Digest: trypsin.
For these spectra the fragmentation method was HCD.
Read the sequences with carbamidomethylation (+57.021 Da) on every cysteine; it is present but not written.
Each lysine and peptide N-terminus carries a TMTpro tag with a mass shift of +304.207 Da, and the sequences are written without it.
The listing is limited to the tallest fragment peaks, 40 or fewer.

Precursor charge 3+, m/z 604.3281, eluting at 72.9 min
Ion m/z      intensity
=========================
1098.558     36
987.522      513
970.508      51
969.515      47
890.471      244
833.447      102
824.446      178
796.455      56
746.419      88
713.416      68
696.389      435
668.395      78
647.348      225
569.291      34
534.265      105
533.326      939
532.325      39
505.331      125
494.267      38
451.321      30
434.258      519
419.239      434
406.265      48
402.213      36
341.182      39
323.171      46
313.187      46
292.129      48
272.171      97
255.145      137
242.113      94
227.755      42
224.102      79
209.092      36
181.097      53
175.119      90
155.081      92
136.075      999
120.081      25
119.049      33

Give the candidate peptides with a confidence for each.
  EVYQPGSVLDFPR [almost certain]

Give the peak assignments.
immonium F 120.081
immonium Y 136.075
int PG 155.081
y1 175.119
int PGS-H2O 224.102
int PGS 242.113
y2-NH3 255.145
y2 272.171
int YQ 292.129
int PGSV 341.182
y3-NH3 402.213
a1 406.265
y3 419.239
b1 434.258
y9++ 494.267
a2 505.331
b2 533.326
y4 534.265
int PGSVLD 569.291
y5 647.348
a3 668.395
b3 696.389
y6 746.419
a4 796.455
b4 824.446
y7 833.447
y8 890.471
y9-H2O 969.515
y9-NH3 970.508
y9 987.522
y10-NH3 1098.558

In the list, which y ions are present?
y1, y2, y3, y4, y5, y6, y7, y8 and y9.

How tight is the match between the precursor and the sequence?
Calculated m/z: 604.3268; error: +2.1 ppm.

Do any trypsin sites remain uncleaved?
Zero missed sites.